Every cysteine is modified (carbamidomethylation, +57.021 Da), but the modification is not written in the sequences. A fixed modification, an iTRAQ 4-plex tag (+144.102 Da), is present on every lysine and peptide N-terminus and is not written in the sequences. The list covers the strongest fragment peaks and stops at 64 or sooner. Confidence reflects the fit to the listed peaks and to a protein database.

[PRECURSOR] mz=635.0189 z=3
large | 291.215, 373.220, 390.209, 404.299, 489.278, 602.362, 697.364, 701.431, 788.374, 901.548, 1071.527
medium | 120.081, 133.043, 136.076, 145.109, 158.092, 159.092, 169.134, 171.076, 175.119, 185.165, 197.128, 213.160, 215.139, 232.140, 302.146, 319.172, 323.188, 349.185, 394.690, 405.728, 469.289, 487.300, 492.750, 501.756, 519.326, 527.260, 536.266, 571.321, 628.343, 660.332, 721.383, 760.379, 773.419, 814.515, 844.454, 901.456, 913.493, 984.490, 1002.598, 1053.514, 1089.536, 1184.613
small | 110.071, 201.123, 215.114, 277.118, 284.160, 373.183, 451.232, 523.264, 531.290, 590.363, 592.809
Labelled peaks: {"y6": 602.362, "y5": 489.278, "y7": 701.431, "b6": 788.374, "y4": 390.209, "b2": 373.220, "b9-18": 1071.527, "y9": 901.548, "int LT": 215.139, "y3": 319.172, "y1": 175.119, "y10": 1002.598, "y8": 814.515, "b5": 628.343, "b4": 571.321, "b7": 901.456, "cleaved tag": 145.109, "int LV-28": 185.165, "int LV": 213.160, "a6": 760.379, "imm. C(cam)": 133.043, "y2": 232.140, "y3-17": 302.146, "y1-17": 158.092, "b9": 1089.536, "int LT-18": 197.128, "b8-18": 984.490, "b10-18": 1184.613, "y4-17": 373.183, "y2-17": 215.114, "int SL": 201.123}
Proposed peptide: LDPTGCLTSLVLVASGR, very strong, 99%
Modifications: only the fixed ones; Formula: C79[13C]3H143N22[15N]O26S; Mass error: -0.9 ppm; Bond coverage: 14 of 16; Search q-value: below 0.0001; Organism: Mus musculus; Neutral mass: 1902.035 Da; Residues whose order the peaks leave open: L1-D2, P3-T4

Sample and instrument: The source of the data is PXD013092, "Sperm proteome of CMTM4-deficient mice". Species sampled: Mus musculus. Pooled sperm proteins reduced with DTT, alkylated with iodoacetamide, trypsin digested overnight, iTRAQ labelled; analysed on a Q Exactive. Protease for the digest: trypsin. The spectra were recorded on Q Exactive.